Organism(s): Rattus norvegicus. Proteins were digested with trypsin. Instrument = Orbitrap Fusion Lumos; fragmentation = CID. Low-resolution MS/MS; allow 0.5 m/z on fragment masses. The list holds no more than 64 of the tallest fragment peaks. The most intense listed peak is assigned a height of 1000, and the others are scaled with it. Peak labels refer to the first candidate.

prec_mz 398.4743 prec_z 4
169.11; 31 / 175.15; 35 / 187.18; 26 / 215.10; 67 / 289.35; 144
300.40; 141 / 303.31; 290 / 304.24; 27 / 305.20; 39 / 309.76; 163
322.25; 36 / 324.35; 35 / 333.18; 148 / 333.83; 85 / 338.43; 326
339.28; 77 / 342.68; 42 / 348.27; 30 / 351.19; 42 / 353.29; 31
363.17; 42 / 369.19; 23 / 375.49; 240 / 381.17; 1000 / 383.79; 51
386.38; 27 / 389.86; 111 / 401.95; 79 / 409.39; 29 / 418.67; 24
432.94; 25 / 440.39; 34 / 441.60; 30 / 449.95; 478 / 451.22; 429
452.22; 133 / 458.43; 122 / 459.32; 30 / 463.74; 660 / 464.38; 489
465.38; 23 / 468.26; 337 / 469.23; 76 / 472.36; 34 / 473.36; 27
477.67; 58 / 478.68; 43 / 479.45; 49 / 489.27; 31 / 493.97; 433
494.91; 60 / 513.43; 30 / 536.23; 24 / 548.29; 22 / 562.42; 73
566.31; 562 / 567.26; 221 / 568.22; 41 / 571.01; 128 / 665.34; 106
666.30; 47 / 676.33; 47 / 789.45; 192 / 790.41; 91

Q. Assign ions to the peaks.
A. y1 +R at 175.15, y3 +IY at 451.22, y4 +D at 566.31, y5 +V at 665.34, y5²⁺ at 333.18, y7²⁺ +IH at 458.43, y8²⁺ +A at 493.97, y9³⁺ +H at 375.49, b1 +[TMTpro]-Y at 468.26, b2²⁺ +H at 303.31, b3 +A at 676.33, b4 +I at 789.45, b5²⁺ +H at 463.74, b5³⁺ at 309.76, b6²⁺ +V at 513.43, b7²⁺ +D at 571.01, b7³⁺ at 381.17, y4-H2O at 548.29, y3 isotope at 452.22, b1 isotope at 469.23, y4 isotope at 567.26, y5 isotope at 666.30, b4 isotope at 790.41

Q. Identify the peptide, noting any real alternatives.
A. [TMTpro]-YHAIHVDIYR [0.99]